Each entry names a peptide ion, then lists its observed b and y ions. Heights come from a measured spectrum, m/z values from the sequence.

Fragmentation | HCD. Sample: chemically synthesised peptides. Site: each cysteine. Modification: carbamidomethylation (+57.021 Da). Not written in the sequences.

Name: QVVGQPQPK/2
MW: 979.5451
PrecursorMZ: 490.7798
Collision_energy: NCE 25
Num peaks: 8
147.113 13 y1
228.134 35 b2
244.166 32 y2
327.203 9 b3
377.216 28 y7^2
384.224 11 b4
654.357 81 y6
753.425 100 y7

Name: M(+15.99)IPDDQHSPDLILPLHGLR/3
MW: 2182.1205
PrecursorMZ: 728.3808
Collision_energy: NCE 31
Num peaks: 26
175.119 15 y1
241.645 3 y4^2
261.127 22 b2
345.224 8 y3
346.714 18 y6^2
358.180 2 b3
403.256 9 y7^2
482.283 11 y4
576.735 10 b10^2
595.367 4 y5
622.380 3 y11^2
633.277 9 b11^2
692.420 100 y6
734.425 4 y13^2
805.504 21 y7
855.968 5 y15^2
913.481 2 y16^2
918.588 10 y8
962.008 75 y17^2
1031.672 8 y9
1152.463 2 b10
1243.752 33 y11
1265.547 4 b11
1330.784 15 y12
1378.631 3 b12
1491.715 2 b13

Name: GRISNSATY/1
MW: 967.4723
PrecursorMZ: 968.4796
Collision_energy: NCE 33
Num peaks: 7
214.130 67 b2
283.129 39 y2
327.214 50 b3
528.289 58 b5
615.321 36 b6
686.358 39 b7
787.406 100 b8